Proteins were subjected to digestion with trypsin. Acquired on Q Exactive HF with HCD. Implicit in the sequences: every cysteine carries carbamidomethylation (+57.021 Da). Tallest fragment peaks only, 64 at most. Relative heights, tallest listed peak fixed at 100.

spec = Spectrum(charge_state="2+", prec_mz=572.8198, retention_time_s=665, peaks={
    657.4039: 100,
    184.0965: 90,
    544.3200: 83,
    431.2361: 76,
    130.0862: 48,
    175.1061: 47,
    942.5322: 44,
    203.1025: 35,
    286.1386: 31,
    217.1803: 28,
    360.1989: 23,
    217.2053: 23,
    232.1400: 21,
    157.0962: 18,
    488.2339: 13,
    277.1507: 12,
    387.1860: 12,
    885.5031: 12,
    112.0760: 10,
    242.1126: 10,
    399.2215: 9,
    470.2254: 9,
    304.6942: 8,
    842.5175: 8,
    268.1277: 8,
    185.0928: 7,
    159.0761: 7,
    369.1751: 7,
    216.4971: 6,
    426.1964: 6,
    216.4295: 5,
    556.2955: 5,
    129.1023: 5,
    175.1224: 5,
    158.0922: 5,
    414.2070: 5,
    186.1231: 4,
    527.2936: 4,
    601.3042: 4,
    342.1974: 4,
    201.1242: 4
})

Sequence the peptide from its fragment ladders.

Neutral mass 1143.625 Da (precursor m/z 572.8198, 2+).

The y ladder begins at 19.018 (water plus a proton) and is read from the C-terminus:
y2 232.1400: +213.1222 = a gap (could be G + R, or N + V, in either order)
y3 360.1989: +128.0589 = Q
y4 431.2361: +71.0372 = A
y5 544.3200: +113.0839 = L/I
y6 657.4039: +113.0839 = L/I
y8 942.5322: +285.1283 = a gap (could be E + R, or V + W, in either order)
Mass difference, last y ion to MH+: 202.10 = a gap consistent with T + T

b ladder (N-terminus first), start = proton (1.007):
b2 203.1025: +202.0952 = a gap (could be A + M, or T + T, in either order)
b4 488.2339: +285.1314 = a gap (could be E + R, or V + W, in either order)

Sequence with mass gaps: <gap 202.0952><gap 285.1314>LLAQ<gap 213.1222>. L = Leu or Ile.

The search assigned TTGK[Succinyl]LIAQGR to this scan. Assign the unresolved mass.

Gap 202.0952 -> TT (202.095)
Gap 285.1314 -> GK[Succinyl] (285.132)
Gap 213.1222 -> GR (213.123)
The peptide's calculated mass is 1143.625 Da.

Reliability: 99%
Matched peaks:
657.40 y6
544.32 y5
431.24 y4
175.11 a2
942.53 y8
203.10 b2
286.14 int GK[Succinyl]
360.20 y3
232.14 y2
488.23 b4
387.19 int TGK[Succinyl]
242.11 b3-H2O
399.22 int GK[Succinyl]L
470.23 b4-H2O
185.09 b2-H2O
159.08 int TG
369.18 int TGK[Succinyl]-H2O
158.09 y1-NH3
414.21 y4-NH3
527.29 y5-NH3